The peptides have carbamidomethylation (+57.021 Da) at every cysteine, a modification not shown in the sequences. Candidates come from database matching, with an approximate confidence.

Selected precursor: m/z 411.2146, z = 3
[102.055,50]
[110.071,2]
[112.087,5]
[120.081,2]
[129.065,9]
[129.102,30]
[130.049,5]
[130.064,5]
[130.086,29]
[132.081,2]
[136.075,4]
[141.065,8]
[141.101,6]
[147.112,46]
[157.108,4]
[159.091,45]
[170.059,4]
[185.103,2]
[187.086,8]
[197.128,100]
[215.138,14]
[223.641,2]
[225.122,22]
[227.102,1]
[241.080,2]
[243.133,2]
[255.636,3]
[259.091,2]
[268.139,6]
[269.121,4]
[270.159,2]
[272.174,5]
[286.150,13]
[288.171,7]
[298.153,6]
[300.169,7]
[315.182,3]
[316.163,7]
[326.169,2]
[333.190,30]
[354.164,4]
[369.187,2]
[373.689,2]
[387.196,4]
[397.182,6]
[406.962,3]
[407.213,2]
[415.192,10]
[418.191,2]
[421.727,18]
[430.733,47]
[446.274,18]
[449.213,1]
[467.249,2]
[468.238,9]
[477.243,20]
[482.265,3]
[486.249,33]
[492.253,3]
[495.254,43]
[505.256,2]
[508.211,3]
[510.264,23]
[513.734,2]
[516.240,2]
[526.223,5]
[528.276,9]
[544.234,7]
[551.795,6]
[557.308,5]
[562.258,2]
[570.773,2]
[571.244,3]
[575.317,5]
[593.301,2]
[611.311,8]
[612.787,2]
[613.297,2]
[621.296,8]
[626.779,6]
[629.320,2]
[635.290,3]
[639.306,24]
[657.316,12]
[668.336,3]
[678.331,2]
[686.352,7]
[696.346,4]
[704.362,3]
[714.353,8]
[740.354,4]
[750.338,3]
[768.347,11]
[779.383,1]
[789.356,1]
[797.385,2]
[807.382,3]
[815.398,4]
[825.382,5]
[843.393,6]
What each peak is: 147.112 is y1, 333.190 is y2, 446.274 is y3, 223.641 is y3(2+), 575.317 is y4, 704.362 is y5, 430.733 is y6(2+), 495.254 is y7(2+), 551.795 is y8(2+), 243.133 is b2, 528.276 is b4, 657.316 is b5, 129.102 is y1-18, 130.086 is y1-17, 315.182 is y2-18, 316.163 is y2-17, 557.308 is y4-18, 686.352 is y5-18, 421.727 is y6-18(2+), 486.249 is y7-18(2+), 225.122 is b2-18, 354.164 is b3-18, 510.264 is b4-18, 255.636 is b4-18(2+), 639.306 is b5-18, 768.347 is b6-18, 102.055 is a1, 215.138 is a2, 629.320 is a5, 241.080 is int. EE-18, 259.091 is int. EE, 268.139 is int. ER-18, 272.174 is int. LW-28, 286.150 is int. ER, 300.169 is int. LW, 397.182 is int. ERE-18, 415.192 is int. ERE, 544.234 is int. EREE, 112.087 is imm. R-17, 159.091 is imm. W
Rank 1: ELEREELWK, 0.99
PTMs: none | Monoisotopic mass: 1230.6245 Da | From protein: Serine/threonine-protein phosphatase 2A 56 kDa regulatory subunit alpha isoform (PPP2R5A, Q15172) | Position in protein: 448-456 | Organism: Homo sapiens | Neutral mass: 1230.622 Da

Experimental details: The biological material was derived from Homo sapiens. The enzyme used for digestion was trypsin. Peptides were fragmented with HCD.